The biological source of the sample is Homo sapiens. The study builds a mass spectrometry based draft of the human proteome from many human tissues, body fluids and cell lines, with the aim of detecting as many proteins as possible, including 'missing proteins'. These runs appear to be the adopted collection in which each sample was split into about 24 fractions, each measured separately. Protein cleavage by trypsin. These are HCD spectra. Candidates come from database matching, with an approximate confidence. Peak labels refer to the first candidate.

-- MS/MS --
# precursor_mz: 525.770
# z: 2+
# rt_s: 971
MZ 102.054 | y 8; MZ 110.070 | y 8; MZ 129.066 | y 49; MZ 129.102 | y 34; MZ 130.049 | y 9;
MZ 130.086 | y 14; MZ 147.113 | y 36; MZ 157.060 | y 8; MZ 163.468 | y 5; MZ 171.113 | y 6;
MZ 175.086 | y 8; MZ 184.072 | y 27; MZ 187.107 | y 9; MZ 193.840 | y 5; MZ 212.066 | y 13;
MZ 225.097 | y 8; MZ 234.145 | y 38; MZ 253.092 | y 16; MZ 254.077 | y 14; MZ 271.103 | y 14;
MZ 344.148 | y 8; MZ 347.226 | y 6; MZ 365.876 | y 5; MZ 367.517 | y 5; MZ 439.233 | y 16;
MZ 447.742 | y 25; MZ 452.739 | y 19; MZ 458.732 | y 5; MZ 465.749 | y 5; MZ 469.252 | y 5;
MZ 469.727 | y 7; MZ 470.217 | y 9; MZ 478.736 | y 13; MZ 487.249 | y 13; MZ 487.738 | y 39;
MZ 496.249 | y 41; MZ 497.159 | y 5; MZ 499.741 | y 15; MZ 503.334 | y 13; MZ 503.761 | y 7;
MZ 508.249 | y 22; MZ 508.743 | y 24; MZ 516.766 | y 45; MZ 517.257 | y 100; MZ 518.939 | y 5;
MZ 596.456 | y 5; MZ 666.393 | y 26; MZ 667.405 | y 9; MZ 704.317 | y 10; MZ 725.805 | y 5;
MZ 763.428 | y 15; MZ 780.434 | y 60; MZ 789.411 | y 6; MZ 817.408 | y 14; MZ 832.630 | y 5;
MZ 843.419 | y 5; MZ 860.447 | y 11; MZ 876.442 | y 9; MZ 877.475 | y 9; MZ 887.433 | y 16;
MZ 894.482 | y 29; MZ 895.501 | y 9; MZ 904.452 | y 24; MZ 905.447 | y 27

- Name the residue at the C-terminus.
  Lysine (K).

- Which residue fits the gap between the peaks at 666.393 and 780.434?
  The residue mass of asparagine (N) is 114.043, which matches the gap of 114.041.

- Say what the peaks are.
  147.11	y1 +K
234.15	y2 +S
347.23	y3 +I
503.33	y4 +R
666.39	y5 +Y
780.43	y6 +N
894.48	y7 +N
447.74	y7^2
157.06	b1 +[Acetyl]-N
271.10	b2 +N
704.32	b5 +NYR
817.41	b6 +I
129.10	y1-H2O
130.09	y1-NH3
439.23	y7-NH3^2
253.09	b2-H2O
254.08	b2-NH3
344.15	b5-NH3^2
129.07	a1
516.77	precursor-H2O^2
517.26	precursor-NH3^2

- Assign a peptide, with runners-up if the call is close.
  [Acetyl]-NNNYRISK (prob. 99%)

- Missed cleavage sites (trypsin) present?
  1 found, after R5.